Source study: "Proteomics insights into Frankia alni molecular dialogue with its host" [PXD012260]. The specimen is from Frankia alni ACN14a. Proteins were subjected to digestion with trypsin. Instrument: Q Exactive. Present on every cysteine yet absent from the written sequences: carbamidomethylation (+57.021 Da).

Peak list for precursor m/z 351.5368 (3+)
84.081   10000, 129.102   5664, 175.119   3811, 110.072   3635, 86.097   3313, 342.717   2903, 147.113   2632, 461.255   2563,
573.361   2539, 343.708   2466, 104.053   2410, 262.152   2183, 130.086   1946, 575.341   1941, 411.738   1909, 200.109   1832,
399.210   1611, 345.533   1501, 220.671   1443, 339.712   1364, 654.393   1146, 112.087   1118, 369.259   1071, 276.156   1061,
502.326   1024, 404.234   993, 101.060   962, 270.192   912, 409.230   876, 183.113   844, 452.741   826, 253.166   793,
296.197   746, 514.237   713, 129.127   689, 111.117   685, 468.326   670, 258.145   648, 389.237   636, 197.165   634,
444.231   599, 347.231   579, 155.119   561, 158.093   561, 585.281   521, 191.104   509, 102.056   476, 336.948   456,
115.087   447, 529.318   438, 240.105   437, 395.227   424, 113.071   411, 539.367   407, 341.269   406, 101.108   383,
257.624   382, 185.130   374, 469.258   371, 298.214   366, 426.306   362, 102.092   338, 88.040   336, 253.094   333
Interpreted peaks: 175.119 (y1+ +R); 262.152 (y2+ +S); 399.210 (y3+ +H); 200.109 (y3++); 514.237 (y4+ +D); 257.624 (y4++); 585.281 (y5+ +A); 270.192 (b2+ +LR); 369.259 (b3+ +V); 468.326 (b4+ +V); 539.367 (b5+ +A); 654.393 (b6+ +D); 158.093 (y1-NH3+); 191.104 (y3-H2O++); 461.255 (y8-H2O++); 253.166 (b2-NH3+); 341.269 (a3+); 345.533 (precursor-H2O+++); 86.097 (L/I immonium); 88.040 (D immonium); 110.072 (H immonium); 112.087 (R-NH3 immonium)
Top hit: LRVVADHSR (confidence 99%)
Modifications: none
Monoisotopic mass: 1051.5887 Da
Cleavages seen: 7 of 8
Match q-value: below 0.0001